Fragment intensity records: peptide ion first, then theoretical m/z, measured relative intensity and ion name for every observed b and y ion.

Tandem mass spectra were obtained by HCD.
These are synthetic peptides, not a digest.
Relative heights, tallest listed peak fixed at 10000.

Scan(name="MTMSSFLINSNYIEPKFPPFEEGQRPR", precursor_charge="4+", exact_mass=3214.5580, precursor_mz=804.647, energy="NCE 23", ions=[(175.119, 120, "y1"), (233.095, 4844, "b2"), (272.172, 122, "y2"), (307.180, 401, "y5(2+)"), (364.136, 805, "b3"), (371.701, 469, "y6(2+)"), (436.223, 192, "y7(2+)"), (451.168, 927, "b4"), (528.948, 525, "y13(3+)"), (538.200, 322, "b5"), (558.283, 142, "y9(2+)"), (571.962, 109, "y14(3+)"), (606.810, 3477, "y10(2+)"), (609.656, 268, "y15(3+)"), (613.353, 103, "y5"), (664.011, 321, "y16(3+)"), (680.344, 956, "y11(2+)"), (685.268, 439, "b6"), (702.025, 850, "y17(3+)"), (731.036, 1713, "y18(3+)"), (744.391, 172, "y12(2+)"), (769.050, 7700, "y19(3+)"), (792.918, 4829, "y13(2+)"), (798.352, 358, "b7"), (806.745, 10000, "y20(3+)"), (844.440, 6987, "y21(3+)"), (857.439, 1797, "y14(2+)"), (893.462, 5991, "y22(3+)"), (911.437, 320, "b8"), (913.981, 2036, "y15(2+)"), (922.473, 4463, "y23(3+)"), (951.484, 6147, "y24(3+)"), (995.164, 4097, "y25(3+)"), (995.513, 8608, "y16(2+)"), (1025.479, 130, "b9"), (1028.846, 1049, "y26(3+)"), (1052.534, 919, "y17(2+)"), (1096.050, 1248, "y18(2+)"), (1153.072, 3657, "y19(2+)"), (1209.614, 1591, "y20(2+)"), (1266.156, 361, "y21(2+)")])

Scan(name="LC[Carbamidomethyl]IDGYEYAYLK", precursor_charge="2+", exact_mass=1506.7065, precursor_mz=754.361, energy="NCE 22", ions=[(147.113, 437, "y1"), (260.197, 701, "y2"), (274.122, 9517, "b2"), (387.206, 1686, "b3"), (423.260, 770, "y3"), (494.297, 478, "y4"), (502.233, 1155, "b4"), (559.254, 237, "b5"), (617.803, 303, "y10(2+)"), (657.361, 814, "y5"), (697.818, 3198, "y11(2+)"), (722.318, 461, "b6"), (786.403, 1216, "y6"), (851.360, 193, "b7"), (949.467, 794, "y7"), (1006.488, 2883, "y8"), (1014.424, 223, "b8"), (1085.461, 267, "b9"), (1121.515, 6899, "y9"), (1234.599, 10000, "y10"), (1248.524, 352, "b10"), (1361.608, 202, "b11"), (1394.630, 491, "y11")])

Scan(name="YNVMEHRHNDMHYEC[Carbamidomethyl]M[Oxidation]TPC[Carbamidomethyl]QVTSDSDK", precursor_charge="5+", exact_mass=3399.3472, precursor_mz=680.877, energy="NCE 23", ions=[(147.113, 274, "y1"), (276.119, 128, "y5(2+)"), (278.114, 457, "b2"), (326.643, 589, "y6(2+)"), (349.172, 405, "y3"), (376.177, 387, "y7(2+)"), (377.182, 248, "b3"), (440.206, 174, "y8(2+)"), (464.199, 565, "y4"), (551.231, 2350, "y5"), (568.748, 885, "y10(2+)"), (648.781, 580, "b10(2+)"), (652.278, 10000, "y6"), (672.935, 501, "b15(3+)"), (721.947, 1482, "b16(3+)"), (740.616, 419, "y18(3+)"), (751.347, 3303, "y7"), (755.629, 4507, "b17(3+)"), (782.830, 240, "b12(2+)"), (787.980, 436, "b18(3+)"), (841.324, 1050, "b19(3+)"), (879.405, 1232, "y8"), (884.010, 1481, "b20(3+)"), (1008.899, 287, "b15(2+)"), (1082.416, 307, "b16(2+)"), (1132.940, 357, "b17(2+)"), (1136.489, 282, "y10")])

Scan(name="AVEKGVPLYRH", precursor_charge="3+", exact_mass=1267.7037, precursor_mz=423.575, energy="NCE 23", ions=[(156.077, 1028, "y1"), (171.113, 1956, "b2"), (238.124, 281, "y3(2+)"), (300.155, 229, "b3"), (312.178, 611, "y2"), (341.200, 2649, "b7(2+)"), (343.193, 10000, "y5(2+)"), (421.238, 429, "y7(2+)"), (475.241, 6523, "y3"), (485.285, 1793, "y8(2+)"), (549.806, 6089, "y9(2+)"), (557.324, 1447, "b10(2+)"), (584.340, 6094, "b6"), (588.325, 2634, "y4"), (599.341, 1292, "y10(2+)"), (681.393, 276, "b7"), (685.378, 4209, "y5"), (794.477, 507, "b8"), (841.468, 555, "y7")])

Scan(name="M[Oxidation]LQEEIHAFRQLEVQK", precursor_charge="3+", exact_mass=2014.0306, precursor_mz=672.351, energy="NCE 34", ions=[(147.113, 10000, "y1"), (261.127, 4504, "b2"), (275.171, 4954, "y2"), (374.240, 4810, "y3"), (389.185, 4724, "b3"), (503.282, 1920, "y4"), (518.228, 740, "b4"), (524.301, 967, "y8(2+)"), (559.819, 2395, "y9(2+)"), (628.349, 7090, "y10(2+)"), (647.271, 672, "b5"), (684.891, 3650, "y11(2+)"), (700.343, 926, "b11(2+)"), (749.412, 4004, "y12(2+)"), (756.885, 666, "b12(2+)"), (760.355, 776, "b6"), (813.934, 7686, "y13(2+)"), (821.406, 2391, "b13(2+)"), (870.941, 837, "b14(2+)"), (877.963, 6650, "y14(2+)"), (900.526, 1294, "y7"), (934.505, 2256, "y15(2+)"), (1047.595, 3447, "y8"), (1118.632, 4316, "y9"), (1255.691, 3330, "y10"), (1368.775, 851, "y11")])

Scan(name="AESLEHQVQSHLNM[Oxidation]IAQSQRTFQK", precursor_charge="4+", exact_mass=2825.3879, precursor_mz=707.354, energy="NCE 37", ions=[(147.113, 10000, "y1"), (201.087, 9668, "b2"), (288.119, 7334, "b3"), (401.203, 1415, "b4"), (623.794, 1703, "b11(2+)"), (667.305, 2238, "b6"), (680.336, 2585, "b12(2+)"), (734.372, 2520, "y12(2+)"), (737.358, 3525, "b13(2+)"), (766.390, 2472, "y19(3+)"), (795.363, 2881, "b7"), (810.875, 2910, "b14(2+)"), (859.444, 2512, "y14(2+)"), (894.479, 7085, "y7"), (1022.538, 4348, "y8"), (1093.575, 4592, "y9")])

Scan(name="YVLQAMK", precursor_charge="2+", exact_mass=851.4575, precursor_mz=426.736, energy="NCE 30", ions=[(147.113, 1016, "y1"), (263.139, 1934, "b2"), (278.153, 1310, "y2"), (295.670, 105, "y5(2+)"), (349.190, 2783, "y3"), (376.223, 40, "b3"), (477.249, 1361, "y4"), (575.319, 90, "b5"), (590.333, 10000, "y5"), (689.401, 2622, "y6")])

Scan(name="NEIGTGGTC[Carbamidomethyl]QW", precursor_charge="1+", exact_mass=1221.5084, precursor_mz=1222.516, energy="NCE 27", ions=[(205.097, 118, "y1"), (244.093, 1731, "b2"), (333.156, 3071, "y2"), (357.177, 1581, "b3"), (414.198, 753, "b4"), (493.186, 4170, "y3"), (515.246, 1042, "b5"), (572.267, 560, "b6"), (594.234, 1500, "y4"), (629.289, 1205, "b7"), (651.255, 1343, "y5"), (708.277, 4949, "y6"), (730.337, 1776, "b8"), (809.325, 3250, "y7"), (866.346, 10000, "y8"), (890.367, 1266, "b9"), (979.430, 5400, "y9"), (1018.426, 2494, "b10"), (1108.473, 602, "y10")])